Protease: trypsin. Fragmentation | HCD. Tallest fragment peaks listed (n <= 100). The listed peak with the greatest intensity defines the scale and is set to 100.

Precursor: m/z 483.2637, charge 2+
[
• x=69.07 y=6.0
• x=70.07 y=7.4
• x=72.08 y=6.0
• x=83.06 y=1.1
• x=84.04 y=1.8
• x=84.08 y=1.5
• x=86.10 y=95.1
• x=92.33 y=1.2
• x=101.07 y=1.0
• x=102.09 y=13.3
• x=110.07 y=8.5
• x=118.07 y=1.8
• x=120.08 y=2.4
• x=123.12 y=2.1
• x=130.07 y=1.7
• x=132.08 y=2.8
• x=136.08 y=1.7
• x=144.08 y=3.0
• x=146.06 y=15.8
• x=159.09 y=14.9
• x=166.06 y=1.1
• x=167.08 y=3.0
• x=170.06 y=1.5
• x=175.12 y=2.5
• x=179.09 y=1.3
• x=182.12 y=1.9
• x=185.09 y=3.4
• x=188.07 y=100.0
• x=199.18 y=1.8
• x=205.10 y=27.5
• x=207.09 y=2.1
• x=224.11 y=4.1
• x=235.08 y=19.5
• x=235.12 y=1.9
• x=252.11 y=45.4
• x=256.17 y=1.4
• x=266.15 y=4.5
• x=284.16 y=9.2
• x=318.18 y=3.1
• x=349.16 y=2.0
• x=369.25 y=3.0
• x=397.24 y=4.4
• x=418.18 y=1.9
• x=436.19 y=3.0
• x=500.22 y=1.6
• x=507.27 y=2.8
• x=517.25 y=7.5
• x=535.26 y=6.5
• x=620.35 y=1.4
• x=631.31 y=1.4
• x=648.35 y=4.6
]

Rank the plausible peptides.
NHPSVIIW (0.99)

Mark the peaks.
86.10 -> immonium L/I; 252.11 -> b2; 205.10 -> y1; 235.08 -> b2-NH3; 159.09 -> immonium W; 284.16 -> int. PSV; 110.07 -> immonium H; 517.25 -> b5-H2O; 70.07 -> immonium P; 535.26 -> b5; 72.08 -> immonium V; 648.35 -> b6; 266.15 -> int. PSV-H2O; 397.24 -> int. PSVI; 224.11 -> a2; 185.09 -> int. PS; 318.18 -> y2; 167.08 -> int. PS-H2O; 436.19 -> b4; 507.27 -> a5; 349.16 -> b3; 418.18 -> b4-H2O; 235.12 -> int. HP; 620.35 -> a6; 631.31 -> b6-NH3

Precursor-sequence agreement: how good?
The calculated m/z equals 483.2638; accordingly, the error equals -0.2 ppm.

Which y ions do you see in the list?
y1 and y2.